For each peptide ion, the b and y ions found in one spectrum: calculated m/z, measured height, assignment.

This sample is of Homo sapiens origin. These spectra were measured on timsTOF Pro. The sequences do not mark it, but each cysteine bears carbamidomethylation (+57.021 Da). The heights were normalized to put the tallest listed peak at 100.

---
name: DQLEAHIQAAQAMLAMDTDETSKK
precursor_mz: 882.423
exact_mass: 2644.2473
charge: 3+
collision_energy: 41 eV
mz: [232.147,244.093,463.287,486.219,539.270,557.257,563.258,592.330,603.299,619.800,638.818,694.315,760.880,808.405,923.432,976.477,1006.495,1027.469,1045.006,1054.472,1205.591,1238.593]
intensity: [34,40,54,33,49,44,26,33,100,56,58,28,63,44,43,10,20,53,52,23,36,43]
assignment: ["y4^2","b2","y4","b4","b10^2","b5","y10^2","y5","b11^2","y11^2","b12^2","b6","b14^2","y7","y8","y18^2","b9","b19^2","y19^2","y9","b11","y11"]

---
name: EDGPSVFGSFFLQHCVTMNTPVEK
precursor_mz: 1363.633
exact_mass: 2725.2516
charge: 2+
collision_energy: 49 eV
mz: [472.277,573.324,585.251,687.367,1170.510,1315.613]
intensity: [18,100,15,49,34,15]
assignment: ["y4","y5","b6","y6","b11","y11"]

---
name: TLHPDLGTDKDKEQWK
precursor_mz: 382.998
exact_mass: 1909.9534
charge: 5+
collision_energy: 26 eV
mz: [333.192,352.198,367.695,418.219,461.251,481.259,538.772,539.780,589.296,590.293,617.807,674.349,718.388,731.862,833.415,961.510,1076.537]
intensity: [93,93,76,95,100,48,62,77,64,24,54,38,13,58,44,22,23]
assignment: ["y2","b3","b7^2","b8^2","y3","y7^2","y8^2","b10^2","y9^2","y4","y10^2","y11^2","y5","y12^2","y6","y7","y8"]

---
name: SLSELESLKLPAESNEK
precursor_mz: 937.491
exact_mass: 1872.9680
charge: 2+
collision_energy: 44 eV
mz: [288.155,390.198,417.198,477.230,530.282,606.273,659.325,677.310,746.357,774.363,859.441,887.447,1015.542,1100.620,1128.626,1215.658,1268.710,1344.701,1673.859]
intensity: [45,30,33,37,40,89,55,42,17,100,30,88,10,45,40,10,17,27,16]
assignment: ["b3","y3","b4","y4","b5","y5","b6","y6","b7","y7","b8","y8","y9","b10","y10","y11","b12","y12","y15"]

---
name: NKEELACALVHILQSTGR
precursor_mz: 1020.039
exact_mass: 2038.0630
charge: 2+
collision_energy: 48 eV
mz: [232.140,243.145,333.188,372.188,420.220,501.230,548.279,614.314,661.363,685.352,774.447,845.382,911.506,916.419,1010.574,1029.503,1123.658,1128.572,1194.695,1265.631,1354.726,1425.763]
intensity: [26,16,21,43,53,53,52,31,100,39,8,30,47,25,38,21,18,36,41,9,33,19]
assignment: ["y2","b2","y3","b3","y4","b4","y5","b5","y6","b6","y7","b7","y8","b8","y9","b9","y10","b10","y11","b11","y12","y13"]

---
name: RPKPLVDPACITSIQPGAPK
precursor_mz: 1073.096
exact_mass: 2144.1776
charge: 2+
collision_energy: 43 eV
mz: [244.166,372.224,469.277,592.393,597.336,806.488,1676.915]
intensity: [71,52,100,73,12,58,24]
assignment: ["y2","y4","y5","b5","y6","b7","b15"]